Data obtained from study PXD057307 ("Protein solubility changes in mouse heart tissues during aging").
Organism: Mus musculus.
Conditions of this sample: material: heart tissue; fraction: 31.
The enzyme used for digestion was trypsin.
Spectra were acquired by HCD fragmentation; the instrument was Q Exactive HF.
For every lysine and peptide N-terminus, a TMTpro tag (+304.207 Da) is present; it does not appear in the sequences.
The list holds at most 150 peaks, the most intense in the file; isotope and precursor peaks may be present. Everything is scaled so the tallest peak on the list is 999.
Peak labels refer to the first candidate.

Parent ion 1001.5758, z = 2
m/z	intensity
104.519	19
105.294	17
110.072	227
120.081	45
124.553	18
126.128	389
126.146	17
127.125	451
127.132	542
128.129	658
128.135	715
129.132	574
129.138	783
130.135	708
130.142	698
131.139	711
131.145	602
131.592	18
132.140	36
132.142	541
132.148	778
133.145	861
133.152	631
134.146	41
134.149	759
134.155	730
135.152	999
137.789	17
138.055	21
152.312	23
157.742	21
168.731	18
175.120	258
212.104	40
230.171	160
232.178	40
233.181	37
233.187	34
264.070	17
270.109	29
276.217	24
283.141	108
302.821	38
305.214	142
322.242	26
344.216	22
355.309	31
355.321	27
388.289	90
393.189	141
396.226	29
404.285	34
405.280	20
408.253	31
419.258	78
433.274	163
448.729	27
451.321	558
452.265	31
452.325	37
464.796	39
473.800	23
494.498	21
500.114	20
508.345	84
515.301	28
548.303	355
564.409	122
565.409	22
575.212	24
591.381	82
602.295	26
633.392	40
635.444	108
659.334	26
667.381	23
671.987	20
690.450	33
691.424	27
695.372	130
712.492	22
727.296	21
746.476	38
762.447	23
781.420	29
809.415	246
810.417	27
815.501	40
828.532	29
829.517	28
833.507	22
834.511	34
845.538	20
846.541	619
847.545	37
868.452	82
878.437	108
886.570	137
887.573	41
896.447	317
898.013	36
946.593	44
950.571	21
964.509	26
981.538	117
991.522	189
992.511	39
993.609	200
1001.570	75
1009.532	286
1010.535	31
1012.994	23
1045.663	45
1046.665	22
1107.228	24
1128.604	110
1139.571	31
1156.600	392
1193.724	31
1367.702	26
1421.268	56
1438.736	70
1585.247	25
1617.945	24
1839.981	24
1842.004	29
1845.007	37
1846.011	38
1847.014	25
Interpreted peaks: 120.081 is imm(F), 126.128 is reporter ion, 127.125 is reporter ion, 127.132 is reporter ion, 128.129 is reporter ion, 128.135 is reporter ion, 129.132 is reporter ion, 129.138 is reporter ion, 130.135 is reporter ion, 130.142 is reporter ion, 131.139 is reporter ion, 131.145 is reporter ion, 132.140 is reporter ion, 132.142 is reporter ion, 132.148 is reporter ion, 133.145 is reporter ion, 133.152 is reporter ion, 134.146 is reporter ion, 134.149 is reporter ion, 134.155 is reporter ion, 135.152 is reporter ion, 212.104 is int. PN, 283.141 is int. PNA, 305.214 is tag ion, 396.226 is int. PNAI, 405.280 is a1, 433.274 is b1, 451.321 is y1, 452.325 is y1 isotope, 548.303 is b2, 564.409 is y2, 565.409 is y2 isotope, 635.444 is y3, 667.381 is a3, 695.372 is b3, 781.420 is a4, 809.415 is b4, 810.417 is b4 isotope, 829.517 is y5-NH3, 846.541 is y5, 847.545 is y5 isotope, 868.452 is a5, 878.437 is b5-H2O, 896.447 is b5, 981.538 is a6, 991.522 is b6-H2O, 992.511 is b6-NH3, 993.609 is y6, 1001.570 is p 2+, 1009.532 is b6, 1010.535 is b6 isotope, 1128.604 is a7, 1139.571 is b7-NH3, 1156.600 is b7, 1193.724 is y8, 1367.702 is b9, 1438.736 is b10
Candidate peptides:
1) QDFNSLFPNAIK, probability 99%
Mods: only the fixed ones | Molecular formula: C80[13C]14H146N18[15N]4O25 | Calculated mass: 2001.1181 Da | Matched intensity: 85% | Bond coverage: 10 of 11 | Protein match: Resistin (Retn, Q99P87) | Residues: 38-49 | Neutral mass: 2001.137 Da